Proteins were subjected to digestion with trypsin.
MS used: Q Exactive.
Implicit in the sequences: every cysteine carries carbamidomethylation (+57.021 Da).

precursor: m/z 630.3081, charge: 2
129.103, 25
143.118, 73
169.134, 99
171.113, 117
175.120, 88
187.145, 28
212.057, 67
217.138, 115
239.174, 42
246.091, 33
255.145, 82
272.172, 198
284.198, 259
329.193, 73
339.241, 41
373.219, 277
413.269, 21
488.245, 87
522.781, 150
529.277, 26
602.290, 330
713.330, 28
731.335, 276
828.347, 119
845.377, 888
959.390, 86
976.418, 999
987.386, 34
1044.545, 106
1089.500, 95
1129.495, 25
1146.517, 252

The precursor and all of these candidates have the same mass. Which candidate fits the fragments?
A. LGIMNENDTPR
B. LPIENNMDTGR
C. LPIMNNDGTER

It is A, LGIMNENDTPR. The b and y ion matches total 13 for A, 2 for B and 2 for C.

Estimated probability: 99%
Fragment annotation: 976.42 -> y8+ | 845.38 -> y7+ | 602.29 -> y5+ | 373.22 -> y3+ | 731.34 -> y6+ | 284.20 -> b3+ | 1146.52 -> y10+ | 272.17 -> y2+ | 828.35 -> y7-NH3+ | 171.11 -> b2+ | 1089.50 -> y9+ | 175.12 -> y1+ | 488.25 -> y4+ | 959.39 -> y8-NH3+ | 255.15 -> y2-NH3+ | 143.12 -> a2+ | 246.09 -> MN internal | 713.33 -> y6-H2O+ | 529.28 -> b5+ | 1129.50 -> y10-NH3+